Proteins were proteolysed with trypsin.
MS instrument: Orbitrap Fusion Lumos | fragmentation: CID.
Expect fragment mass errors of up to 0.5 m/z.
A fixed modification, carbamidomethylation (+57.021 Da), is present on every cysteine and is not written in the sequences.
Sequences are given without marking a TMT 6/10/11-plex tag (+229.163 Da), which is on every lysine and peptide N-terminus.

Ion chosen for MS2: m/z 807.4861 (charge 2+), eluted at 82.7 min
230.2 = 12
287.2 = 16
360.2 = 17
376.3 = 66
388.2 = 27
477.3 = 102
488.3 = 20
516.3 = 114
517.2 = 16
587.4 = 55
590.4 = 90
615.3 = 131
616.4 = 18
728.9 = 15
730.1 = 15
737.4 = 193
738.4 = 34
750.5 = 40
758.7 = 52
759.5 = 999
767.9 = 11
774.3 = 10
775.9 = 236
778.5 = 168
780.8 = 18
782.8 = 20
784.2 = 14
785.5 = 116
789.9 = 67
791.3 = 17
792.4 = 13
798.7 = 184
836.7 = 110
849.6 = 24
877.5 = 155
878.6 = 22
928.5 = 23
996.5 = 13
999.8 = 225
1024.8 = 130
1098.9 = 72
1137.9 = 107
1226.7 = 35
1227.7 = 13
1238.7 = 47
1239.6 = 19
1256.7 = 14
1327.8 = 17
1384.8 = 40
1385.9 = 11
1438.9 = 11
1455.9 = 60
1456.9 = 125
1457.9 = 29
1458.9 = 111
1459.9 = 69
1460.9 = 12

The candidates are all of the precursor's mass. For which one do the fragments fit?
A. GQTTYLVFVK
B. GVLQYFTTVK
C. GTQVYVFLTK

Candidate C.

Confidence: 0.99
Fragment ions: 376.3 = y1 | 477.3 = y2 | 590.4 = y3 | 737.4 = y4 | 836.7 = y5 | 999.8 = y6 | 1098.9 = y7 | 1226.7 = y8 | 388.2 = b2 | 516.3 = b3 | 615.3 = b4 | 778.5 = b5 | 877.5 = b6 | 1024.8 = b7 | 1137.9 = b8 | 1238.7 = b9 | 488.3 = a3 | 587.4 = a4 | 750.5 = a5 | 849.6 = a6 | 798.7 = precursor-H2O 2+ | 517.2 = b3 isotope | 616.4 = b4 isotope | 738.4 = y4 isotope | 878.6 = b6 isotope | 1227.7 = y8 isotope | 1239.6 = b9 isotope